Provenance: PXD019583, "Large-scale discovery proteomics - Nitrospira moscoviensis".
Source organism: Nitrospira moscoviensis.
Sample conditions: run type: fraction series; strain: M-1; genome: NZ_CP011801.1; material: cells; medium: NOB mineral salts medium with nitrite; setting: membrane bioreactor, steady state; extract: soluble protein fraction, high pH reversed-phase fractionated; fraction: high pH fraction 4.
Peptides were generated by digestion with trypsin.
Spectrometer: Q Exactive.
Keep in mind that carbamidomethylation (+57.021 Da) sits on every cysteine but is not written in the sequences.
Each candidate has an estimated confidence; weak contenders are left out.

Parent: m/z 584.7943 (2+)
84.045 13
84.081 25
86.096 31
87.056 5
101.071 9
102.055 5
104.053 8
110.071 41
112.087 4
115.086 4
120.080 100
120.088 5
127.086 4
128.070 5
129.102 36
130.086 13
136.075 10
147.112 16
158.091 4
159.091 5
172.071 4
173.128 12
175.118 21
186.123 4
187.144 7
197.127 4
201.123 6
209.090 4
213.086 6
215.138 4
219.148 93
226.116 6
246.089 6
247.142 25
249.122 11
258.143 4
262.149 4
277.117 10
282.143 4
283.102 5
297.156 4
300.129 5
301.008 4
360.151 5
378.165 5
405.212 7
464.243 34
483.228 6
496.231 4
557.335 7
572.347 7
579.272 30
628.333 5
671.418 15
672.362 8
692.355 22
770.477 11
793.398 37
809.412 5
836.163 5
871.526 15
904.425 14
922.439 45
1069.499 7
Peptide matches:
1) VFETLDTTSR: secure
Mods: none
Monoisotopic mass: 1167.5772 Da
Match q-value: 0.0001
Protein match: GTPase HflX (hflX, A0A0K2GCC3)
Peak identities: 120.08 (Imm-F); 219.15 (a2); 922.44 (y8); 793.40 (y7); 464.24 (y4); 86.10 (Imm-L/I); 579.27 (y5); 247.14 (b2); 692.36 (y6); 175.12 (y1); 904.43 (y8-18); 84.05 (Imm-E-18); 249.12 (int. FE-28); 277.12 (int. FE); 1069.50 (y9); 187.14 (int. TL-28); 102.06 (Imm-E); 378.17 (int. FET); 360.15 (int. FET-18); 197.13 (int. TL-18); 215.14 (int. TL); 262.15 (y2); 158.09 (y1-17); 112.09 (Imm-R-17)